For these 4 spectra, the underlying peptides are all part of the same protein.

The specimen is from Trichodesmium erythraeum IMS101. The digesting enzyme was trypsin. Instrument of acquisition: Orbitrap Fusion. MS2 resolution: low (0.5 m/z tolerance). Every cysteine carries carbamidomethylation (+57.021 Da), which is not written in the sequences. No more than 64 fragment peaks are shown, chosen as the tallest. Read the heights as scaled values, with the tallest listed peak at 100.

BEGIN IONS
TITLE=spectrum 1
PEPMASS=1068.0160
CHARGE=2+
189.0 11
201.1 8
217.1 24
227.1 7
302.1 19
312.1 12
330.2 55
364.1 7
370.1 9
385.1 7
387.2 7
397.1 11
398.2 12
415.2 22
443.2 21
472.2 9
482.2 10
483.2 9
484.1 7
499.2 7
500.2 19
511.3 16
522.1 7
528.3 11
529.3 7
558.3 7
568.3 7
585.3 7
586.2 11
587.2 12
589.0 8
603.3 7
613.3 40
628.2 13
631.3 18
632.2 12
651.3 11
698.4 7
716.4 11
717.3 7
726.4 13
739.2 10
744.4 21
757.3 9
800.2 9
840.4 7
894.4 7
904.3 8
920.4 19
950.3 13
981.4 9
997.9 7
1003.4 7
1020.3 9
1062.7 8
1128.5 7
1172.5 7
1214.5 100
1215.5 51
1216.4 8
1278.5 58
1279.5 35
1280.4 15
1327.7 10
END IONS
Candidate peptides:
* SELIMGLIPAESNEEM(+15.99)VEK - 95%
Fragment ions:
- a2, 189.0
- b2, 217.1
- a3, 302.1
- b3-H2O, 312.1
- b3, 330.2
- a4, 415.2
- b4, 443.2
- y4, 522.1
- a6, 603.3
- b6-H2O, 613.3
- b6, 631.3
- y5, 651.3
- a7, 716.4
- b7-H2O, 726.4
- b7, 744.4
- b8-NH3, 840.4
- y7, 894.4
- y8, 981.4
- y11, 1278.5
- y11 iso1, 1279.5
- a13, 1327.7

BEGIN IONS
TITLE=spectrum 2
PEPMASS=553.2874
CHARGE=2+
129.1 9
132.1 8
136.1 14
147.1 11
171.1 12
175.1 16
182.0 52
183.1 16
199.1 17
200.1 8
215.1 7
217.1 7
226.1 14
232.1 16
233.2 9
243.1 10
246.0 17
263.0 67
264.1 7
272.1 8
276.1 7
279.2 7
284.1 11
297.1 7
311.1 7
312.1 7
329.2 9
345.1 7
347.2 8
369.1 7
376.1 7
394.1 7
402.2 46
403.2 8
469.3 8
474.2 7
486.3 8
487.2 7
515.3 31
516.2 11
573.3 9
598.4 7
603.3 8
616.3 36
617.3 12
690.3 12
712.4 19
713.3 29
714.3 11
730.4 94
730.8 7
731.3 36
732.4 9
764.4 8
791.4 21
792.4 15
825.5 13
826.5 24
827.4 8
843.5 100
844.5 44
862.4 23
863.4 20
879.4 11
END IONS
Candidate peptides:
* DM(+15.99)INTLGIGR - 99%
Fragment ions:
- y1, 175.1
- y2-NH3, 215.1
- y2, 232.1
- b2, 263.0
- y3, 345.1
- b3, 376.1
- y4, 402.2
- y4 iso1, 403.2
- y5, 515.3
- y5 iso1, 516.2
- b5-H2O, 573.3
- y6-H2O, 598.4
- y6, 616.3
- y6 iso1, 617.3
- y7-H2O, 712.4
- y7-NH3, 713.3
- y7-NH3 iso1, 714.3
- y7, 730.4
- y8-H2O, 825.5
- y8-NH3, 826.5
- y8-NH3 iso1, 827.4
- y8, 843.5
- y8 iso1, 844.5

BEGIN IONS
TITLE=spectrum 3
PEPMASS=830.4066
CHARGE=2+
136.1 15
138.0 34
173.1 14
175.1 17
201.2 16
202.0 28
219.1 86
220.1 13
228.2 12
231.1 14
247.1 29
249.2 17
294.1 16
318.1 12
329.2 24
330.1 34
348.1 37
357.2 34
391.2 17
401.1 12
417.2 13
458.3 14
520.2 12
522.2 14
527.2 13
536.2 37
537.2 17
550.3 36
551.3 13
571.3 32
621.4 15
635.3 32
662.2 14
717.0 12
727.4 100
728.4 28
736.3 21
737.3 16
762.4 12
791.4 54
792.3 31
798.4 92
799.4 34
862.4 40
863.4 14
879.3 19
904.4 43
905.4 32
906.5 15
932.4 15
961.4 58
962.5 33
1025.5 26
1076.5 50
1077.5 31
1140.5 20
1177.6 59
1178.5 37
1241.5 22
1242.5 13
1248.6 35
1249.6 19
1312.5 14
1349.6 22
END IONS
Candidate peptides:
* VFTATDYAGVIEAM(+15.99)R - 99%
Fragment ions:
- imm. Y, 136.1
- y1, 175.1
- a2, 219.1
- b2, 247.1
- b3-H2O, 330.1
- b3, 348.1
- a4, 391.2
- b4-H2O, 401.1
- b5, 520.2
- y4, 522.2
- y11^2, 621.4
- y5 or b6, 635.3
- y7, 791.4
- y7 iso1, 792.3
- b7, 798.4
- b7 iso1, 799.4
- y8, 862.4
- y8 iso1, 863.4
- y9 or b10, 1025.5
- y10, 1140.5
- y11, 1241.5
- y11 iso1, 1242.5
- y12, 1312.5

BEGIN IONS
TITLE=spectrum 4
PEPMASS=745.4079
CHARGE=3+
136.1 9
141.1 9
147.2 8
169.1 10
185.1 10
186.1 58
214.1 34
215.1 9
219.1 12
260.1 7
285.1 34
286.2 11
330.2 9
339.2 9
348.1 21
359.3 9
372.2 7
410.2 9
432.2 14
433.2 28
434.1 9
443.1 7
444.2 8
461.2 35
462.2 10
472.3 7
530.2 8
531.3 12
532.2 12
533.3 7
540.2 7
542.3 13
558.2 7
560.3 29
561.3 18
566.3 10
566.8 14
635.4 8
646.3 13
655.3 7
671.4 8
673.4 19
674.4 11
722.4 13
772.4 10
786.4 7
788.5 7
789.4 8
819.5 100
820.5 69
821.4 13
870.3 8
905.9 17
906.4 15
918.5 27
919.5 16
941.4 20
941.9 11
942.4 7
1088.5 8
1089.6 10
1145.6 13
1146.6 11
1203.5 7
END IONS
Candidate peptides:
* NVAFVDPASTSGGLVPSYLVLK - 99%
Fragment ions:
- imm. Y, 136.1
- y1, 147.2
- a2, 186.1
- b2, 214.1
- y2, 260.1
- b3, 285.1
- y3, 359.3
- b7^2, 372.2
- y7^2, 410.2
- b4, 432.2
- y4, 472.3
- b5, 531.3
- y5, 635.4
- b6, 646.3
- y6, 722.4
- y7, 819.5
- y8, 918.5
- y8 iso1, 919.5
- y10, 1088.5
- b11, 1089.6
- y11, 1145.6
- y11 iso1, 1146.6
- b13, 1203.5

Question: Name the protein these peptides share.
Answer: Phosphonate ABC transporter, periplasmic phosphonate-binding protein (Tery_4993, Q10V17).

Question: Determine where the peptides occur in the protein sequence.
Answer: SELIMGLIPAESNEEMVEK (41-59), VFTATDYAGVIEAMR (77-91), NVAFVDPASTSGGLVPSYLVLK (152-173), DMINTLGIGR (291-300).

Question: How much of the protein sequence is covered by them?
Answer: They cover 22% of the protein, 66 of its 305 residues.